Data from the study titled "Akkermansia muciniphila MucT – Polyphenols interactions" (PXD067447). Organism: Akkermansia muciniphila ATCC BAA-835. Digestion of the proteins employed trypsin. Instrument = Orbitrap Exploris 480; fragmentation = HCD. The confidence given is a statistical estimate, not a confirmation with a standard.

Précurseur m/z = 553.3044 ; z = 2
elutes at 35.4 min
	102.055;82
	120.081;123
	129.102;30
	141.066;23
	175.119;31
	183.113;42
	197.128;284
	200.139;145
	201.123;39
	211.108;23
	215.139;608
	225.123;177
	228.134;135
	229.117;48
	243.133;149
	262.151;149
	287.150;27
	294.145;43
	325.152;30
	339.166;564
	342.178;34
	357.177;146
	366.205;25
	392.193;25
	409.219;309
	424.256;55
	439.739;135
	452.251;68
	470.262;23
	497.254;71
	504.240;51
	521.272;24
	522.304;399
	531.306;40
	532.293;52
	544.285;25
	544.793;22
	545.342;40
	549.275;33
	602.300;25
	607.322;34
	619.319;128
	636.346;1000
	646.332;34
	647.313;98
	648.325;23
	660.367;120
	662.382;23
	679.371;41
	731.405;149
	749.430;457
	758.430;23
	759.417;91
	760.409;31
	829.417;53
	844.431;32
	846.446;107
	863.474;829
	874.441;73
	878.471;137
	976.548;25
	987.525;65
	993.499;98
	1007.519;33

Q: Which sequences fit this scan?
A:
1. ELNLNLFRS, near certain

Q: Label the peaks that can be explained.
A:
m/z 636.346: y5
m/z 863.474: y7
m/z 215.139: a2
m/z 339.166: b3-H2O
m/z 749.430: y6
m/z 522.304: y4
m/z 409.219: y3
m/z 225.123: b2-H2O
m/z 262.151: y2
m/z 243.133: b2
m/z 357.177: b3
m/z 200.139: internal LN-CO
m/z 228.134: internal LN
m/z 619.319: y5-NH3
m/z 120.081: Imm-F
m/z 846.446: y7-NH3
m/z 102.055: a1
m/z 452.251: b4-H2O
m/z 679.371: b6-H2O
m/z 531.306: internal NLFR
m/z 342.178: internal NLN
m/z 976.548: y8
m/z 392.193: y3-NH3
m/z 470.262: b4
m/z 544.793: precursor-NH3(2+)

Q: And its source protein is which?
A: Glutaminase (glsA, B2UL96), residues 305 to 313.